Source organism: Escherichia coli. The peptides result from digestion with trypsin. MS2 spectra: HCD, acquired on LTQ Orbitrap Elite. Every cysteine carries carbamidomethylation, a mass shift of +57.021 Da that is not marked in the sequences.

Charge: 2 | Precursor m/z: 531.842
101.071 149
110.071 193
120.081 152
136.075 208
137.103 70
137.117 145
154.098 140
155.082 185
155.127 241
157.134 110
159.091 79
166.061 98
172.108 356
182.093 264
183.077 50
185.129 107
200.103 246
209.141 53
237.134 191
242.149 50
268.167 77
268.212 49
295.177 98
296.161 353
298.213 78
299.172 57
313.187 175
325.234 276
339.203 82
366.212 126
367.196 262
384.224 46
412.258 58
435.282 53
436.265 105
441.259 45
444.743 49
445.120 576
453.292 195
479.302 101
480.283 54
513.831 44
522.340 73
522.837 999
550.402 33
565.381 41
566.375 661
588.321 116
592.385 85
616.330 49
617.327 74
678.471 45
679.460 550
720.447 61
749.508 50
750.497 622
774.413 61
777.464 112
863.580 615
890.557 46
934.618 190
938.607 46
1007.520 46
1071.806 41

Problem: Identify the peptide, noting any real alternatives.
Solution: QALAILQGLK(+8.01)
Confidence in the match: near certain

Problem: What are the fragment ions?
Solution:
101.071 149 a1
110.071 193 ?
120.081 152 ?
136.075 208 ?
137.103 70 ?
137.117 145 y1-H2O
154.098 140 ?
155.082 185 ?
155.127 241 y1
157.134 110 internal-AL-CO
159.091 79 ?
166.061 98 ?
172.108 356 a2
182.093 264 b2-H2O
183.077 50 b2-NH3
185.129 107 internal-AL
200.103 246 b2
209.141 53 ?
237.134 191 ?
242.149 50 internal-LQ
268.167 77 ?
268.212 49 y2
295.177 98 b3-H2O
296.161 353 b3-NH3
298.213 78 internal-LAI
299.172 57 internal-LQG
313.187 175 b3
325.234 276 y3
339.203 82 ?
366.212 126 b4-H2O
367.196 262 b4-NH3
384.224 46 b4
412.258 58 internal-ILQG
435.282 53 y4-H2O
436.265 105 y4-NH3
441.259 45 ?
444.743 49 ?
445.120 576 ?
453.292 195 y4
479.302 101 b5-H2O
480.283 54 b5-NH3
513.831 44 ?
522.340 73 ?
522.837 999 precursor-H2O^2
550.402 33 ?
565.381 41 ?
566.375 661 y5
588.321 116 ?
592.385 85 b6-H2O
616.330 49 ?
617.327 74 ?
678.471 45 ?
679.460 550 y6
720.447 61 b7-H2O
749.508 50 ?
750.497 622 y7
774.413 61 ?
777.464 112 b8-H2O
863.580 615 y8
890.557 46 ?
934.618 190 y9
938.607 46 ?
1007.520 46 ?
1071.806 41 ?

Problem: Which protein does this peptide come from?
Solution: Thiosulfate-binding protein (cysP, P16700), residues 72 to 81.

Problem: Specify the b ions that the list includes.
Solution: b2, b3 and b4.

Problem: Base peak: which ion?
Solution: m/z 522.837 corresponds to precursor-H2O^2, i.e. the whole peptide after loss of water.

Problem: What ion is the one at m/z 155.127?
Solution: The ion observed at m/z 155.127 is y1. It represents the last residue (K), charge 1+.